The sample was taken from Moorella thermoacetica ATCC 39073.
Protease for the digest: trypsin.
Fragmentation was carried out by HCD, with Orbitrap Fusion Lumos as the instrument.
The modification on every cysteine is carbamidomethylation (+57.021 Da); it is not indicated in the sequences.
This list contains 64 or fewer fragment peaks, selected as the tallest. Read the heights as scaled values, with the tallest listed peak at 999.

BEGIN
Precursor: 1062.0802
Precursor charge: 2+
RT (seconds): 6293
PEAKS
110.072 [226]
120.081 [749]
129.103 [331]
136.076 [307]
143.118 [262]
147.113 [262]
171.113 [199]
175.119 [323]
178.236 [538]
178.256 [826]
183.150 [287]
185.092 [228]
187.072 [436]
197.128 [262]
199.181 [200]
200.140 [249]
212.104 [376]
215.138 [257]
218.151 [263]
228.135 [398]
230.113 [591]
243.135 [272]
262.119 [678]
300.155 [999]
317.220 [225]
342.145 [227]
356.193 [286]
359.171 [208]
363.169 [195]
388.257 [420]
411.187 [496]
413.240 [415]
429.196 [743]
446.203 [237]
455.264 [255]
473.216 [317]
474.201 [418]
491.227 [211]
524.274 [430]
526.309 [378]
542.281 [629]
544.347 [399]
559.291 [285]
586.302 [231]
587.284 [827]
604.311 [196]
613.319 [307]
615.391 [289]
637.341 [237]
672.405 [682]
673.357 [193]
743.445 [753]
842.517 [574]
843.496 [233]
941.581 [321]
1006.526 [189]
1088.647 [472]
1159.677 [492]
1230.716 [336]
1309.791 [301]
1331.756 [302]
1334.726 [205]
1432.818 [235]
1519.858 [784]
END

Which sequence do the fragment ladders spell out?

Precursor (2+) at m/z 1062.0802: neutral mass 2122.146 Da.

y ladder, starting at 19.018 for water plus a proton, read from the C-terminus:
y1 147.113: +128.095 = K
y2 218.151: +71.038 = A
y3 317.220: +99.069 = V
y4 388.257: +71.037 = A
y(n) 544.347: +156.090 = a gap that may be R, or G + V (this step gives no order)
y(n) 615.391: +71.044 = A
y(n) 672.405: +57.014 = G
y(n) 743.445: +71.040 = A
y(n) 842.517: +99.072 = V
y(n) 941.581: +99.064 = V
y(n) 1088.647: +147.066 = F
y(n) 1159.677: +71.030 = A
y(n) 1230.716: +71.039 = A
y(n) 1331.756: +101.040 = T
y(n) 1432.818: +101.062 = T
y(n) 1519.858: +87.040 = S
How far from the last y ion to MH+? 603.30 = a gap, left open

b ladder (N-terminus first), start = proton (1.007):
b2 230.113: +229.106 = a gap that may be Q + T (this step gives no order)
b4 491.227: +261.114 = a gap that may be F + N (this step gives no order)
b5 604.311: +113.084 = L/I

Together the steps give [229.106][261.114]LSTTAAFVVAGA[156.090]AVAK, with each open stretch written as its mass. I and L are not distinguished.

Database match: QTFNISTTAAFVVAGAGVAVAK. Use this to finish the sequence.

229.106 = QT (calculated 229.106)
261.114 = FN (calculated 261.111)
156.090 = GV (calculated 156.090)
Peptide mass: 2122.142 Da (calculated).

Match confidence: almost certain
What each peak is:
b5-NH3: 587.284
y17: 1519.858
y9: 743.445
F immonium: 120.081
y8: 672.405
int FN: 262.119
b2: 230.113
y10: 842.517
y13: 1159.677
y12: 1088.647
y4: 388.257
b4-NH3: 474.201
y6: 544.347
int NI: 228.135
b2-H2O: 212.104
y14: 1230.716
y1-H2O: 129.103
y11: 941.581
b4-H2O: 473.216
y15: 1331.756
y7: 615.391
y2: 218.151
y1: 147.113
int VA-CO: 143.118
y2-H2O: 200.140
y16: 1432.818
b5-H2O: 586.302
y3: 317.220
b4: 491.227
b3-H2O: 359.171
int VA: 171.113
b5: 604.311
int TFN: 363.169